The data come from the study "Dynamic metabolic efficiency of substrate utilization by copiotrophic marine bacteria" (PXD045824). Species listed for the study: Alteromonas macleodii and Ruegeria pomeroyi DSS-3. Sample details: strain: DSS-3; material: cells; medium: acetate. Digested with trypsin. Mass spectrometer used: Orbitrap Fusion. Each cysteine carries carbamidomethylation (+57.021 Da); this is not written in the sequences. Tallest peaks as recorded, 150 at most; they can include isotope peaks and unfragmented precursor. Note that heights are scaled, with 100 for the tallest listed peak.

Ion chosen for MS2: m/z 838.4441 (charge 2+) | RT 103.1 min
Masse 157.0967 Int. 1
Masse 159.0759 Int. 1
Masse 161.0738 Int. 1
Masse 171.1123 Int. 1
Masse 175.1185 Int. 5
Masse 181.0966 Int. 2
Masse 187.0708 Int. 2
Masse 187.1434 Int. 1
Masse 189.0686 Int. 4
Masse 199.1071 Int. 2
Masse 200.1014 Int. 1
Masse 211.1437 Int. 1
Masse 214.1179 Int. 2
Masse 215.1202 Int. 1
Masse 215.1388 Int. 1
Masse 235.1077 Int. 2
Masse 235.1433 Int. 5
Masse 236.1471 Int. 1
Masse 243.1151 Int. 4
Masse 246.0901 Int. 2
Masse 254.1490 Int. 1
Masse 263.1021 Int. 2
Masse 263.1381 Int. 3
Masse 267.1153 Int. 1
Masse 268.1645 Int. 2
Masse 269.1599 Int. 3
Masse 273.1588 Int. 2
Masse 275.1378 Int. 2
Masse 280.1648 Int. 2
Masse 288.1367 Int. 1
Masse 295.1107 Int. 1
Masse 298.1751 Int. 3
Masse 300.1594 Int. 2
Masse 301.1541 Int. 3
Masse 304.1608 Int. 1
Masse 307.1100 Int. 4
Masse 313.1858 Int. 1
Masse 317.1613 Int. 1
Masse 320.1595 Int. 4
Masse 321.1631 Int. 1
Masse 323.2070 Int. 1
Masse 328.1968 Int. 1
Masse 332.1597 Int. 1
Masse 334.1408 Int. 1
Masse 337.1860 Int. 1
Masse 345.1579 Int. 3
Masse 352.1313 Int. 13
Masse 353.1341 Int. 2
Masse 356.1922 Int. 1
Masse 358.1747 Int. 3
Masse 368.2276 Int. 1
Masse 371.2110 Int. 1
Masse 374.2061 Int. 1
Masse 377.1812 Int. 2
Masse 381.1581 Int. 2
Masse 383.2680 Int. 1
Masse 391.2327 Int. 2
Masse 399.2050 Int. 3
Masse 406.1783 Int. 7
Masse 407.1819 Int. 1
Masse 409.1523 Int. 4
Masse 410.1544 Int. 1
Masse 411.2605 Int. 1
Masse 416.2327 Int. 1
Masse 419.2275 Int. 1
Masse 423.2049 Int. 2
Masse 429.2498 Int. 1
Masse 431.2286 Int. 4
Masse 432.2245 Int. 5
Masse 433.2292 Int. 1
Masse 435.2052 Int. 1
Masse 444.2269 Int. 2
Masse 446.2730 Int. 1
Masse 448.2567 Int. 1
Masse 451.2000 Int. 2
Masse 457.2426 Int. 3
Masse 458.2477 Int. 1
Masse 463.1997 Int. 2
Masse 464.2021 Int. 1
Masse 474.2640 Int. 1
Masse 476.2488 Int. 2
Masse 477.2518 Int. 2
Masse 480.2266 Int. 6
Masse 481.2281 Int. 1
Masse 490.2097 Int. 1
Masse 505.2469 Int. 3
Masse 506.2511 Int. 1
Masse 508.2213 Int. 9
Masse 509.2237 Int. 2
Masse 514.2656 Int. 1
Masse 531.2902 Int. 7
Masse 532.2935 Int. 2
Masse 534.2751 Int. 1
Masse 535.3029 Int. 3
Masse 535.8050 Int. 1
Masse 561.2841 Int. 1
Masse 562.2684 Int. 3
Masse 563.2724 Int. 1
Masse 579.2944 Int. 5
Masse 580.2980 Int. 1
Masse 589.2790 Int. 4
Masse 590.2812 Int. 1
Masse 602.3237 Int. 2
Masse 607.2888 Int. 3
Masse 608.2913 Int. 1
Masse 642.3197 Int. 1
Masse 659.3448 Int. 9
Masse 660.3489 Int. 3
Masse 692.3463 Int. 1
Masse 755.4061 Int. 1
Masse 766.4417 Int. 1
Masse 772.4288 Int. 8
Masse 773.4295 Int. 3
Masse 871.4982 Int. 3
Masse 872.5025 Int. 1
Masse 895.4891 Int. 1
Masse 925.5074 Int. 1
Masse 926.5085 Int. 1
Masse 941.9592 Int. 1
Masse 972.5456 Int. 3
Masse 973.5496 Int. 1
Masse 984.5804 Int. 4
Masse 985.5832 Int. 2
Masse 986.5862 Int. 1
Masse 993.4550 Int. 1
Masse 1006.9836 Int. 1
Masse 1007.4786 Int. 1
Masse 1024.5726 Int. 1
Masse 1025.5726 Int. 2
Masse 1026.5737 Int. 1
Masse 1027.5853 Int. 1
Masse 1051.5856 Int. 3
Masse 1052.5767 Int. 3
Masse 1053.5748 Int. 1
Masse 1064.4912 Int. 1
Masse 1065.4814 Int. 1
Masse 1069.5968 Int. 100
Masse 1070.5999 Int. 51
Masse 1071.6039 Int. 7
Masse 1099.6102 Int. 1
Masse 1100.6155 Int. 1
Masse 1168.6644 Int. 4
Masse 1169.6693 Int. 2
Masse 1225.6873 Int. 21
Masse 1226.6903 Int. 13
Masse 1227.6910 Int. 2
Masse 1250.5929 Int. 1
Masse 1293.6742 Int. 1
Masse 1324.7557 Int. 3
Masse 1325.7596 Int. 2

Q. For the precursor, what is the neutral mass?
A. 1674.874 Da, calculated as (m/z − 1.00728) × 2.

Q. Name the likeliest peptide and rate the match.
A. GMYVGVPTVIGAGGIER 99%

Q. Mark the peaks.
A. 175.1185 (y1+), 304.1608 (y2+), 474.2640 (y4+), 531.2902 (y5+), 602.3237 (y6+), 659.3448 (y7+), 772.4288 (y8+), 871.4982 (y9+), 972.5456 (y10+), 1069.5968 (y11+), 535.3029 (y11++), 1168.6644 (y12+), 1225.6873 (y13+), 1324.7557 (y14+), 189.0686 (b2+), 352.1313 (b3+), 451.2000 (b4+), 508.2213 (b5+), 607.2888 (b6+), 457.2426 (y4-NH3+), 514.2656 (y5-NH3+), 642.3197 (y7-NH3+), 755.4061 (y8-NH3+), 1051.5856 (y11-H2O+), 1052.5767 (y11-NH3+), 490.2097 (b5-H2O+), 589.2790 (b6-H2O+), 161.0738 (a2+), 423.2049 (a4+), 480.2266 (a5+), 579.2944 (a6+), 157.0967 (int. VG), 171.1123 (int. IG), 181.0966 (int. PT-H2O), 199.1071 (int. PT), 235.1433 (int. YV-CO), 254.1490 (int. GVP), 263.1381 (int. YV), 267.1153 (int. MY-CO), 280.1648 (int. VPT-H2O), 295.1107 (int. MY), 298.1751 (int. VPT), 320.1595 (int. YVG), 411.2605 (int. PTVI), 419.2275 (int. YVGV), 236.1471 (int. YV-CO M+1), 321.1631 (int. YVG M+1), 353.1341 (b3+ M+1), 458.2477 (y4-NH3+ M+1), 481.2281 (a5+ M+1), 509.2237 (b5+ M+1), 532.2935 (y5+ M+1), 535.8050 (y11++ M+1), 580.2980 (a6+ M+1), 590.2812 (b6-H2O+ M+1), 608.2913 (b6+ M+1), 660.3489 (y7+ M+1), 773.4295 (y8+ M+1), 872.5025 (y9+ M+1), 973.5496 (y10+ M+1), 1053.5748 (y11-NH3+ M+1), 1070.5999 (y11+ M+1), 1071.6039 (y11+ M+2), 1169.6693 (y12+ M+1), 1226.6903 (y13+ M+1), 1227.6910 (y13+ M+2), 1325.7596 (y14+ M+1)

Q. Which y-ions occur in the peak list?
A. y1, y2, y4, y5, y6, y7, y8, y9, y10, y11, y12, y13 and y14.

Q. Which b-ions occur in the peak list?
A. b2, b3, b4, b5 and b6.

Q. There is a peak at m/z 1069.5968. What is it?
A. It is y11+ at m/z 1069.5968: the last 11 residues (PTVIGAGGIER), charge 1+.